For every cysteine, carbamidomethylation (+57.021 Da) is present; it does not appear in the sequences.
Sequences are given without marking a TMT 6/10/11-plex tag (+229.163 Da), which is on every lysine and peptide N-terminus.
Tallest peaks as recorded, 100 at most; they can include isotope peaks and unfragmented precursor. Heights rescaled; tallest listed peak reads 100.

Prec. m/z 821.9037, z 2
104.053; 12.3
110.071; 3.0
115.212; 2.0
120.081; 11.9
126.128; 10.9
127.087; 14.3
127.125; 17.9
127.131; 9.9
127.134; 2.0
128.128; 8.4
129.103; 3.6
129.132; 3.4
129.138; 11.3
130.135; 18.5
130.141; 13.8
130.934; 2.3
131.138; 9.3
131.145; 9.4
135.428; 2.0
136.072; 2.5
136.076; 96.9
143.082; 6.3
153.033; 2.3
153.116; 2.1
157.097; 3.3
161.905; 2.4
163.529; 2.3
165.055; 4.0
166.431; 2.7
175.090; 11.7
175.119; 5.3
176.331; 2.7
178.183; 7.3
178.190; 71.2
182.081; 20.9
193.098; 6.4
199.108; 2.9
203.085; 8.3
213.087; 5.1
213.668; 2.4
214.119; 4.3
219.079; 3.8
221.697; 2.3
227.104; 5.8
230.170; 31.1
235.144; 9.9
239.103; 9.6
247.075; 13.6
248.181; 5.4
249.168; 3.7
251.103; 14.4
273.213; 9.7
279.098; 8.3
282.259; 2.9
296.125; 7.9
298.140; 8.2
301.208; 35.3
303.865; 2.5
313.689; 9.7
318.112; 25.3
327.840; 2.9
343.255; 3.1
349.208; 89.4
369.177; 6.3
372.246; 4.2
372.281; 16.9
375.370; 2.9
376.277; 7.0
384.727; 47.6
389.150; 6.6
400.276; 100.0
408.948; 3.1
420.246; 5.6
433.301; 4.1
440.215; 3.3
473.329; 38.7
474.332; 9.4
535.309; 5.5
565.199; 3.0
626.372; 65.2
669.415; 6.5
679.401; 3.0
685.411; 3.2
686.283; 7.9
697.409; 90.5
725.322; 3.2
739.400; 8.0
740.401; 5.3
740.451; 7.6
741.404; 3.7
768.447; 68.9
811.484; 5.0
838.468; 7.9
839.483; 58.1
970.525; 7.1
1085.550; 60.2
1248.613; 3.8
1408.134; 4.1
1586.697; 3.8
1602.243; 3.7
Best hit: AVPEAAAMDYVGGY (99%)
Modifications: only the fixed ones
Chemical formula: C71[13C]4H112N15[15N]O23S
Explained intensity: 67%
Protein: Oxaloacetate tautomerase FAHD1, mitochondrial (FAHD1, Q6P587)
Position in protein: 81-94
Termini: one end was not made by the enzyme
Identified fragments:
182.081  y1
239.103  y2
296.125  y3
301.208  b1
400.276  b2
626.372  b4
697.409  b5
768.447  b6
839.483  b7
970.525  b8
1085.550  b9
1248.613  b10
679.401  b5-H2O
273.213  a1
372.281  a2
669.415  a5
740.451  a6
811.484  a7
129.103  int(VG-CO)
143.082  int(AA)
157.097  int(VG)
175.090  int(AM-CO)
199.108  int(PE-CO)
203.085  int(AM)
214.119  int(AAA)
219.079  int(MD-CO)
227.104  int(PE)
247.075  int(MD)
251.103  int(DY-CO)
279.098  int(DY)
298.140  int(PEA)
318.112  int(AMD)
369.177  int(PEAA)
389.150  int(AAMD)
440.215  int(PEAAA)
104.053  imm M
136.076  imm Y
230.170  intact tag
126.128  tag reporter
127.125  tag reporter
127.131  tag reporter
127.134  tag reporter
128.128  tag reporter
129.132  tag reporter
129.138  tag reporter
130.135  tag reporter
130.141  tag reporter
131.138  tag reporter
131.145  tag reporter

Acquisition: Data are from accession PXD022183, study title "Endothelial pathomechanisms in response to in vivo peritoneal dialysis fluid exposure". The biological source of the sample is Homo sapiens. Proteolysis: trypsin. Acquisition details: instrument Q Exactive, fragmentation HCD.